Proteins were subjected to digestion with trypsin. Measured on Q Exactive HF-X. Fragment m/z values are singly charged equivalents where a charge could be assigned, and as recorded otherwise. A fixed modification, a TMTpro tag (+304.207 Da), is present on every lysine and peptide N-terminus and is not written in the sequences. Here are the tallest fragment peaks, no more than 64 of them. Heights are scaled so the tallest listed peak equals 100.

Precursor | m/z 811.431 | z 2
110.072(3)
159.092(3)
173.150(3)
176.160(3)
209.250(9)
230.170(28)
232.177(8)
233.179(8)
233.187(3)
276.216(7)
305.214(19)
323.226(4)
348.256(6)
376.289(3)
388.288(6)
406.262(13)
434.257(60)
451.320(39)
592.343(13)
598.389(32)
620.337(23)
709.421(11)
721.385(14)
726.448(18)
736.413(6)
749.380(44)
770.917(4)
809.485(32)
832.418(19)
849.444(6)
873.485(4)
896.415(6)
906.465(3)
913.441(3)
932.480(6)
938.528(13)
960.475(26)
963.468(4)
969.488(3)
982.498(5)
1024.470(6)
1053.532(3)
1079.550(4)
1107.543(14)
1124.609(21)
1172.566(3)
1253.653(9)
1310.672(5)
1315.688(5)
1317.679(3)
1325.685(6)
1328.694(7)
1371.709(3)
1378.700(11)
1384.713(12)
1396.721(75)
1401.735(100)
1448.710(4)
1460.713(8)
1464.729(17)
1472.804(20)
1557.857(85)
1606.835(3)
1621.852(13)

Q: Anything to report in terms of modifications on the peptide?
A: Yes, as follows: oxidation on M4.

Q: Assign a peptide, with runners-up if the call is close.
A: EWEM[Oxidation]QFK, 99%

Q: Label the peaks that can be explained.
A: 159.092 (immonium W) | 305.214 (whole tag) | 406.262 (a1) | 434.257 (b1) | 451.320 (y1) | 592.343 (a2) | 598.389 (y2) | 620.337 (b2) | 709.421 (y3-NH3) | 721.385 (a3) | 726.448 (y3) | 749.380 (b3) | 809.485 (y4-CH4SO) | 832.418 (b4-CH4SO) | 873.485 (y4) | 896.415 (b4) | 938.528 (y5-CH4SO) | 960.475 (b5-CH4SO) | 1024.470 (b5) | 1107.543 (b6-CH4SO) | 1124.609 (y6-CH4SO) | 1621.852 (p)

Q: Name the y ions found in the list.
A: y1, y2, y3 and y4.

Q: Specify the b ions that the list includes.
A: b1, b2, b3, b4 and b5.

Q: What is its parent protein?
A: Membrane-associated progesterone receptor component 2 (PGRMC2, O15173), residues 185 to 191.

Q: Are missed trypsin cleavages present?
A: Missed sites: 0.